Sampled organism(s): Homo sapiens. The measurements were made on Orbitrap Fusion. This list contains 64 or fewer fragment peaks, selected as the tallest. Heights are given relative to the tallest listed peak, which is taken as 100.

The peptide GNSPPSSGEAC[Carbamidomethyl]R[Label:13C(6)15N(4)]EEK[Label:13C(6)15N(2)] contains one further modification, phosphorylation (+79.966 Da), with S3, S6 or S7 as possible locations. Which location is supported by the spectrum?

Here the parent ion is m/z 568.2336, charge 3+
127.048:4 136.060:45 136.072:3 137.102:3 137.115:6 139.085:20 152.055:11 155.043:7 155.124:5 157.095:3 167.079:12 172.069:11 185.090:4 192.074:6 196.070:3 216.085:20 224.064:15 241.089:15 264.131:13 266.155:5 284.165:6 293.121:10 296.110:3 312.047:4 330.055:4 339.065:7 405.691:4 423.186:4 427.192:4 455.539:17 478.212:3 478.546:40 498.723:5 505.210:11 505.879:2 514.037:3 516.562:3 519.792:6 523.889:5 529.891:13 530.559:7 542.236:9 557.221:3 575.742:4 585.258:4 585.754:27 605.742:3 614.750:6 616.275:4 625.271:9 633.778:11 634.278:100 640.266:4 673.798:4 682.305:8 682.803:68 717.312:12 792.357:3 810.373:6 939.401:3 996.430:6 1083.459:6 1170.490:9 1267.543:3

The modified residue is S3: GNS[Phospho]PPSSGEAC[Carbamidomethyl]R[Label:13C(6)15N(4)]EEK[Label:13C(6)15N(2)]. y10^2+ at 585.754, y11^2+ at 634.278 and y12^2+ at 682.803 can be explained by S3 but not by S6. Agreement with y10^2+ at 585.754, y11^2+ at 634.278 and y12^2+ at 682.803 is found for S3 but not for S7.

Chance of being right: 99%
Ions assigned: 137.115 y1-H2O; 155.043 b2-NH3; 155.124 y1; 157.095 internal PS-CO; 167.079 internal PS-H2O; 172.069 b2; 185.090 internal PS; 241.089 b3-H3PO4; 266.155 y2-H2O; 284.165 y2; 339.065 b3; 405.691 y6^2+; 455.539 y12^3+; 498.723 y8^2+; 542.236 y9^2+; 585.754 y10^2+; 625.271 y11-H2O^2+; 634.278 y11^2+; 673.798 y12-H2O^2+; 682.803 y12^2+; 717.312 y13-H3PO4^2+; 792.357 y6-H2O; 810.373 y6; 939.401 y7; 996.430 y8; 1083.459 y9; 1170.490 y10; 1267.543 y11